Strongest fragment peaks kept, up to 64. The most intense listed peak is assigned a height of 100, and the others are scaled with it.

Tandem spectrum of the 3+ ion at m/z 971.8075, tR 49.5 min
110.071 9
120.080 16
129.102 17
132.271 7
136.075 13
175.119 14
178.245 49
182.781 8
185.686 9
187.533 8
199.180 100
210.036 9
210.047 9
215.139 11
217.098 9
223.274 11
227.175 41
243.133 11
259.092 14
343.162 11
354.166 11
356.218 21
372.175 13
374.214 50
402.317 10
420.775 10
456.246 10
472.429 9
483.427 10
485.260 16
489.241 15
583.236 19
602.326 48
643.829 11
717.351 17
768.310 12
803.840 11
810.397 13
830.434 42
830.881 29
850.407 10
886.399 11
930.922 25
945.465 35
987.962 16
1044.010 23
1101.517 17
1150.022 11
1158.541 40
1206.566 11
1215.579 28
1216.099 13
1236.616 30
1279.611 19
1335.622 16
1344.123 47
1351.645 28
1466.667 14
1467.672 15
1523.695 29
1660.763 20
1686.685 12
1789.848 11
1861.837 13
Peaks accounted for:
ion	m/z
y1	175.12
y3	374.21
y4	489.24
y5	602.33
y6	717.35
y7	830.43
y8	945.47
y10	1236.62
y11	1351.65
y12	1466.67
y13	1523.70
y14	1660.76
y14²⁺	830.88
y16²⁺	930.92
y18²⁺	1044.01
y19²⁺	1101.52
y20²⁺	1158.54
y22²⁺	1279.61
y23²⁺	1344.12
b2	227.18
b3	356.22
b4	485.26
y15-H2O²⁺	886.40
y20-NH3²⁺	1150.02
y21-NH3²⁺	1206.57
y23-NH3²⁺	1335.62
a2	199.18
internal IE-CO	215.14
internal IE	243.13
internal EE	259.09
internal LND	343.16
internal IEE-H2O	354.17
internal IEE	372.18
internal LNDL	456.25
imm H	110.07
imm Y	136.08
y12 iso1	1467.67
First choice: LIEELNDLLAEHGN(deam)DYKDLDIDAQR
Confidence: 0.99
Close rivals: none
Mods: deamidation on N14 | Elemental formula: C125H197N33O47 | Calculated monoisotopic mass: 2912.4040 Da | Backbone bonds with an ion: 19 of 24

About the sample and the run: The sample was sourced from Prevotella intermedia ATCC 25611 = DSM 20706. Sample conditions: strain: ATCC 25611. Peptides were produced with trypsin as the protease. Instrument for these spectra: Orbitrap Fusion Lumos.